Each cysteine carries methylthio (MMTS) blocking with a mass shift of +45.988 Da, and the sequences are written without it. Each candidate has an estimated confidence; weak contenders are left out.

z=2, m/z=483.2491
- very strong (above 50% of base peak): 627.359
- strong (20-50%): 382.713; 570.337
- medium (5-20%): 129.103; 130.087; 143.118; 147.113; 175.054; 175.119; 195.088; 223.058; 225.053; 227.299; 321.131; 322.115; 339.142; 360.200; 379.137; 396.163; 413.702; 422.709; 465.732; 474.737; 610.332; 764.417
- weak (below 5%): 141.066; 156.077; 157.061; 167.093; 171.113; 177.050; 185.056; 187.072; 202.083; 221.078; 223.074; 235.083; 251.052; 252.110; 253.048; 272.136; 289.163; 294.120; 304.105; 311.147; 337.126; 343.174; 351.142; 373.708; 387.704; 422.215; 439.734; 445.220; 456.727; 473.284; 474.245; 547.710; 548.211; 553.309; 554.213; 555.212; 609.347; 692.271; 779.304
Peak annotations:
* 627.359 = y6
* 570.337 = y5
* 382.713 = y7(2+)
* 474.737 = p-17(2+)
* 321.131 = b3-18
* 339.142 = b3
* 322.115 = b3-17
* 764.417 = y7
* 195.088 = internal HG
* 175.119 = y1
* 379.137 = b4-17
* 396.163 = b4
* 610.332 = y6-17
* 360.200 = y3
* 553.309 = y5-17
* 202.083 = b2
* 167.093 = internal HG-28
* 185.056 = b2-17
* 272.136 = y2-17
* 439.734 = y8(2+)
* 252.110 = internal NH
* 473.284 = y4
* 474.245 = p-18(2+)
* 311.147 = a3
* 343.174 = y3-17
* 289.163 = y2
Match: SNHGPLANR (high, 99%)
Modifications: none
Chemical formula: C39H64N16O13
Calculated monoisotopic mass: 964.4839 Da
Intensity explained: 68%
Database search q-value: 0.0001
Peptide ends: one end was not made by the enzyme

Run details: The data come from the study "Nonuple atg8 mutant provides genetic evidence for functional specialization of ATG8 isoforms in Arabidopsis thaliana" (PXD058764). The sample originates from Arabidopsis thaliana. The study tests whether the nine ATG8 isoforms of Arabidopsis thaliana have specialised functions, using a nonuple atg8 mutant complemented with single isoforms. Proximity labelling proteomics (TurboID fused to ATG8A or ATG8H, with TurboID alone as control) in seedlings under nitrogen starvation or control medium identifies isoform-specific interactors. Conditions of this sample: strain: Col-0; material: seedlings, 7-day-old; extract: streptavidin pull-down of biotinylated proteins, on-bead trypsin digest. Proteolysis was carried out with trypsin. Peptides were fragmented with HCD and the spectra were recorded on Orbitrap Exploris 480.